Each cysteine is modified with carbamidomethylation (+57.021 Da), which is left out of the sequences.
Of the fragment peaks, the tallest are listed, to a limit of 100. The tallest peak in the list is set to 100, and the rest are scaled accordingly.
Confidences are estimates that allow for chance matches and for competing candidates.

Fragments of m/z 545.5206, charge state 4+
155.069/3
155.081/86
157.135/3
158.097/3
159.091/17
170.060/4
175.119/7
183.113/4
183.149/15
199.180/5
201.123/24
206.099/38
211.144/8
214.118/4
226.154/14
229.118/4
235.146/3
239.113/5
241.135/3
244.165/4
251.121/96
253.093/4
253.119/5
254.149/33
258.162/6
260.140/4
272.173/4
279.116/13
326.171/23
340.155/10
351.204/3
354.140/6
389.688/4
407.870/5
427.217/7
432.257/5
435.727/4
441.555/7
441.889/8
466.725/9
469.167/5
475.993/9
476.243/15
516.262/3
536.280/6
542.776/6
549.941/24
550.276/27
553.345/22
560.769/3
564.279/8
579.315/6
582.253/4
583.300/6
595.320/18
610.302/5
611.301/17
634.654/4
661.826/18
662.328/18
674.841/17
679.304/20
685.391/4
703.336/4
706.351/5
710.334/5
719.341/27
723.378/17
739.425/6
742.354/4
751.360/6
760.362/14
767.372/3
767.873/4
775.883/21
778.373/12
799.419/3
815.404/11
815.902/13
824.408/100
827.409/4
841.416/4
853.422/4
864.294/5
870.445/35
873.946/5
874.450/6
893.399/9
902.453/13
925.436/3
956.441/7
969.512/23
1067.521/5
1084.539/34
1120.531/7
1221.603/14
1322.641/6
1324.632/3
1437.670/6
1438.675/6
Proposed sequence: MFPGVPLDTHDVFQYREK
Chance of being right: 0.99
Alternatives: -
Chemical formula: C100H147N25O28S
Calculated monoisotopic mass: 2178.0568 Da
Share of listed intensity explained: 74%
Bond coverage: 14 of 17
Protein match: Matrix metalloproteinase-9 (MMP9, P14780)
Position in protein: 653-670
Organism: Homo sapiens
Neutral mass: 2178.053 Da
Order not shown by the fragments: M1-F2, R16-K18
Peaks accounted for:
824.408: y13++
251.121: a2
155.081: int PG
870.445: y6
1084.539: y8
254.149: int PGV
550.276: y13+++ 13C
719.341: y11++
549.941: y13+++
201.123: int LD-CO
969.512: y7
326.171: int PLD
775.883: y12++
679.304: int PLDTHD
662.328: y10++ 13C
595.320: y4
661.826: y10++
723.378: y5
611.301: y9++
183.149: int PL-CO
476.243: y16++++ 13C
1221.603: y9
815.902: y13-NH3++
279.116: b2
902.453: y15++
815.404: y13-H2O++
475.993: y16++++
564.279: int PLDTH
441.889: y10+++ 13C
211.144: int PL
441.555: y10+++
427.217: y6-NH3++
1438.675: b13-H2O
1437.670: y11
1322.641: y10
874.450: y14++ 13C
354.140: int DTH
542.776: y8++
579.315: int PGVPLD
239.113: int TH
1067.521: y8-NH3
469.167: int DTHD
873.946: y14++
706.351: y5-NH3
432.257: y3
710.334: y11-H2O++
407.870: y9+++
229.118: int LD
853.422: y6-NH3
435.727: y6++
253.093: int HD
767.873: y12-NH3++ 13C
351.204: int PGVP
767.372: y12-NH3++

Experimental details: The sample under study is from Homo sapiens. Digest: trypsin. The experiment used HCD for fragmentation.